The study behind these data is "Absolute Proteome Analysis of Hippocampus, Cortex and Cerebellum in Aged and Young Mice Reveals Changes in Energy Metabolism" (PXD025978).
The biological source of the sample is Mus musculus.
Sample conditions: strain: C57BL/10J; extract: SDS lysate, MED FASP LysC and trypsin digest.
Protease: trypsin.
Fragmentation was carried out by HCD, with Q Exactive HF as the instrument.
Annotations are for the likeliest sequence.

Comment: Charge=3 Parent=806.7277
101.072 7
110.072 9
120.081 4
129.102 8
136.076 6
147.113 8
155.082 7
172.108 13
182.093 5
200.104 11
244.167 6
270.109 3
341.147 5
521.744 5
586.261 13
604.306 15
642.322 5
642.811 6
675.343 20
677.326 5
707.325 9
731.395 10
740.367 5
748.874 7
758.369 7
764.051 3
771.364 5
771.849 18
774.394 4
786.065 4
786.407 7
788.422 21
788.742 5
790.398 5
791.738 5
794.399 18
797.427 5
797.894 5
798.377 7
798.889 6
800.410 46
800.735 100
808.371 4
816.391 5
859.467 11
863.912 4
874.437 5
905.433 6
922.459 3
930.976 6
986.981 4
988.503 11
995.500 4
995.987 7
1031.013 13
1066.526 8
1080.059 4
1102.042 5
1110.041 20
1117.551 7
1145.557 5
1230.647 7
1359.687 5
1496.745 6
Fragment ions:
147.11 y1
604.31 y5
675.34 y6
788.42 y7
859.47 y8
988.50 y9
1117.55 y10
1230.65 y11
1359.69 y12
1496.75 y13
748.87 y13++
930.98 y16++
995.50 y17++
1031.01 y18++
1066.53 y19++
1110.04 y20++
1145.56 y21++
200.10 b2
129.10 y1-H2O
740.37 y13-NH3++
922.46 y16-NH3++
986.98 y17-NH3++
182.09 b2-H2O
270.11 b3-NH3
341.15 b4-NH3
521.74 b10-NH3++
586.26 b11-NH3++
642.81 b12-NH3++
707.33 b13-NH3++
771.36 b14-H2O++
771.85 b14-NH3++
863.91 b16-NH3++
101.07 a1
172.11 a2
800.74 precursor-H2O+++
110.07 H immonium
Possible peptides:
1. QASAAENHIHELEEALAGERDK: 0.99
Elemental formula: C100H160N32O38
Calculated mass: 2417.1571 Da
Error: +1.7 ppm
Bond coverage: 16 of 21
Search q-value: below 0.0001
Protein match: Lamin-B2 (Lmnb2, P21619)
Protein positions: 305-326
Protein's organism: Mus musculus
Residues the ladder does not order: N7-I9, G18-D21